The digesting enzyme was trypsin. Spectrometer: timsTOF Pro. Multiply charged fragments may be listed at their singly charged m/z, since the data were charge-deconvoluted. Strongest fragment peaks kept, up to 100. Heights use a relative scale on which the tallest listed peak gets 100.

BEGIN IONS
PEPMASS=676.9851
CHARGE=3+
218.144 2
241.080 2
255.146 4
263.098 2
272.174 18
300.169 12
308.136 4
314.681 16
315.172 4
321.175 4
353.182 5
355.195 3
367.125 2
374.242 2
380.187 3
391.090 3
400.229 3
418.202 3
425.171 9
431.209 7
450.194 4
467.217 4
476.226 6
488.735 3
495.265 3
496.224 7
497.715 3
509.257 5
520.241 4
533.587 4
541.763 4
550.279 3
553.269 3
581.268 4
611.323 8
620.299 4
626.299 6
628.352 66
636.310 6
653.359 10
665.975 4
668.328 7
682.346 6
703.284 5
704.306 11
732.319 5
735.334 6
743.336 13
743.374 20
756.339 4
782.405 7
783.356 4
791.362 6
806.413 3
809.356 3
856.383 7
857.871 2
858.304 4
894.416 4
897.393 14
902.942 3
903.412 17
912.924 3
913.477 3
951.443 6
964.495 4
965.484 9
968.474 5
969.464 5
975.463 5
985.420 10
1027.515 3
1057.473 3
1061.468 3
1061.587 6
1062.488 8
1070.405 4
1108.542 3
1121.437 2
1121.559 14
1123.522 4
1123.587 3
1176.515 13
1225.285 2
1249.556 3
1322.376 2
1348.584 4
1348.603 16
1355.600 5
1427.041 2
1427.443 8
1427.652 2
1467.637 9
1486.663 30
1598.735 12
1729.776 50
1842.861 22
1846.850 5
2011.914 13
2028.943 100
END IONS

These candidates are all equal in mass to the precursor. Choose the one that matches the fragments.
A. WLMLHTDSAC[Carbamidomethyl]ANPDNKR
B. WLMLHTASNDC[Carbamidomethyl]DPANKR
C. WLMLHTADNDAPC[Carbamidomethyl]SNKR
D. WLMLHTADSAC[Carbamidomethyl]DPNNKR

Pick D, WLMLHTADSAC[Carbamidomethyl]DPNNKR. Matches among the b and y ions: 10 for A, 9 for B, 12 for C and 15 for D.

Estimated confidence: 99%
Annotated peaks:
a2	272.174
b2	300.169
y5(2+)	314.681
y3-NH3	400.229
b3	431.209
y14(3+)	533.587
y5-NH3	611.323
y5	628.352
y13(2+)	743.336
y6	743.374
b6	782.405
y14-NH3(2+)	791.362
y15-H2O(2+)	856.383
y7	903.412
y16-H2O(2+)	912.924
b8	968.474
y9	1061.468
b10-H2O	1108.542
y10	1176.515
y12	1348.584
y13-H2O	1467.637
y14	1598.735
y15	1729.776
y16	1842.861
parent	2028.943